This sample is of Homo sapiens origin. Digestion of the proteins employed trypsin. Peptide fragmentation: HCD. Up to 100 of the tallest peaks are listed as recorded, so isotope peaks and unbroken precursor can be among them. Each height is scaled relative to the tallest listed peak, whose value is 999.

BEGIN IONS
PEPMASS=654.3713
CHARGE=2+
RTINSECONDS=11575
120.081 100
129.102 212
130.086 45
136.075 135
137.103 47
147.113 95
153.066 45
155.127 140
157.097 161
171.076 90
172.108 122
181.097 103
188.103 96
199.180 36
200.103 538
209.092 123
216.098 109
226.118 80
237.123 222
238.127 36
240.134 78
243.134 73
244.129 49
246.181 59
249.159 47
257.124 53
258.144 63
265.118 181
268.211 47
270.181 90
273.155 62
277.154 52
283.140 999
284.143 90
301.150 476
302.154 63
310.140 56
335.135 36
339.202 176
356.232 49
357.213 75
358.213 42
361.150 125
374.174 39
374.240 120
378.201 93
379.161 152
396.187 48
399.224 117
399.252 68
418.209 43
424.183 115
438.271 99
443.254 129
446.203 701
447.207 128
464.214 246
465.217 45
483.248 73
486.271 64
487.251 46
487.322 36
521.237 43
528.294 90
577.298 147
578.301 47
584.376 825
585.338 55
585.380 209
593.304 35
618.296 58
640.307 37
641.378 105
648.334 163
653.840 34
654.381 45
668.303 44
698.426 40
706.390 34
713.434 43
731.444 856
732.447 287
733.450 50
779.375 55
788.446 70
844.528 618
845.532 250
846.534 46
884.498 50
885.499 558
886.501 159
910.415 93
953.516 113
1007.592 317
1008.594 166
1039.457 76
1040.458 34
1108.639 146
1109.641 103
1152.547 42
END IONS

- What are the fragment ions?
  147.113: y1, 246.181: y2, 374.240: y3, 487.322: y4, 584.376: y5, 731.444: y6, 844.528: y7, 1007.592: y8, 1108.639: y9, 200.103: b2, 301.150: b3, 464.214: b4, 577.298: b5, 129.102: y1-H2O, 130.086: y1-NH3, 356.232: y3-H2O, 357.213: y3-NH3, 283.140: b3-H2O, 446.203: b4-H2O, 172.108: a2, 273.155: a3, 237.123: TY-CO internal, 249.159: YL-CO internal, 265.118: TY internal, 277.154: YL internal, 339.202: PIQ internal, 358.213: LFP internal, 378.201: TYL internal, 438.271: PIQV internal, 486.271: FPIQ internal, 120.081: F immonium, 136.075: Y immonium, 238.127: TY-CO internal isotope, 284.143: b3-H2O isotope, 302.154: b3 isotope, 447.207: b4-H2O isotope, 465.217: b4 isotope, 578.301: b5 isotope, 585.380: y5 isotope, 732.447: y6 isotope, 733.450: y6 2nd isotope, 845.532: y7 isotope, 846.534: y7 2nd isotope, 1008.594: y8 isotope, 1109.641: y9 isotope

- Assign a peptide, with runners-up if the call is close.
  #1 [Carbamyl]-GVTYLFPIQVK (prob. 0.99)